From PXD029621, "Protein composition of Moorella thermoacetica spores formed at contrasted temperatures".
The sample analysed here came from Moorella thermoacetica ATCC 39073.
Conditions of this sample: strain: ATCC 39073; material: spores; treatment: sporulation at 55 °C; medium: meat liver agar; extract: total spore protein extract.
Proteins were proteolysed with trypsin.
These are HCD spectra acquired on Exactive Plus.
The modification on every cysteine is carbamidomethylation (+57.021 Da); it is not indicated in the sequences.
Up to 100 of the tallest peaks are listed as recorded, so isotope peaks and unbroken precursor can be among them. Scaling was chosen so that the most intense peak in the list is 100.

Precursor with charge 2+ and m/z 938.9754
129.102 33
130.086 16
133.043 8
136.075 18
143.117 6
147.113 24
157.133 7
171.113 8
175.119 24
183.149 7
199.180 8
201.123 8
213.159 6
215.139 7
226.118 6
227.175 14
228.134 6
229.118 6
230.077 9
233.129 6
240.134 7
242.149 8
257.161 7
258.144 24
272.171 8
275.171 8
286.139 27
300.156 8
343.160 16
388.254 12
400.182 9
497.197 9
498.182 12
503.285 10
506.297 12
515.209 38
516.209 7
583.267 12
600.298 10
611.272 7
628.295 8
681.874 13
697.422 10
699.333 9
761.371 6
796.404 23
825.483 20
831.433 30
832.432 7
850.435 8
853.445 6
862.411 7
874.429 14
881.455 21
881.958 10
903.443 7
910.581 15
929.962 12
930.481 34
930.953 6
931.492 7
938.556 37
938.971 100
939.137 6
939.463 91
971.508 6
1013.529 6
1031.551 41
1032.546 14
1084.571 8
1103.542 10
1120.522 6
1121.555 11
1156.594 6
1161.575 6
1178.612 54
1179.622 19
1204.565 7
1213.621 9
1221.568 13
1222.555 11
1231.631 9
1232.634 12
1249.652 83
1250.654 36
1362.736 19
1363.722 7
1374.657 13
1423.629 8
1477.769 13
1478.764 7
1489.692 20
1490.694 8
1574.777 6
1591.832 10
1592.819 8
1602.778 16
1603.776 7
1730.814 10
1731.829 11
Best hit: DGINDIAFTVGRDDLQK (confidence 0.99)
PTMs: none; Chemical formula: C80H129N23O29; Intensity explained: 68%; Bonds covered: 14 of 16; Precursor neutral mass: 1875.936 Da; Order not shown by the fragments: G2-I3, R12-D13
Ion assignments: parent(2+) = 938.971; y11 = 1249.652; y10 = 1178.612; y9 = 1031.551; b5 = 515.209; y11 M+1 = 1250.654; y8 = 930.481; y1-H2O = 129.102; y7 = 831.433; b3 = 286.139; a3 = 258.144; y1 = 147.113; y14(2+) = 796.404; y16(2+) = 881.455; b14 = 1489.692; y12 = 1362.736; y10 M+1 = 1179.622; b15 = 1602.778; y1-NH3 = 130.086; int IND = 343.160; y9 M+1 = 1032.546; y12(2+) = 681.874; y13 = 1477.769; b13 = 1374.657; y11-NH3 = 1232.634; y3 = 388.254; parent-H2O(2+) = 929.962; b5-NH3 = 498.182; b16 M+1 = 1731.829; y4 = 503.285; y14 = 1591.832; y16(2+) M+1 = 881.958; b11 = 1103.542; b16 = 1730.814; y5-H2O = 600.298; b7 = 699.333; b5-H2O = 497.197; int ND = 230.077; b4 = 400.182; y11-H2O = 1231.631; b14 M+1 = 1490.694; b6 = 628.295; int DIA = 300.156; int LQ = 242.149; y2 = 275.171; int GI = 171.113; int TV = 201.123; y8 M+1 = 931.492; y7 M+1 = 832.432; y2-H2O = 257.161; y13 M+1 = 1478.764; b5 M+1 = 516.209; b6-NH3 = 611.272; b15 M+1 = 1603.776; y10-NH3 = 1161.575; int IN = 228.134; int DI = 229.118; y9-H2O = 1013.529; y14-NH3 = 1574.777; int GI-CO = 143.117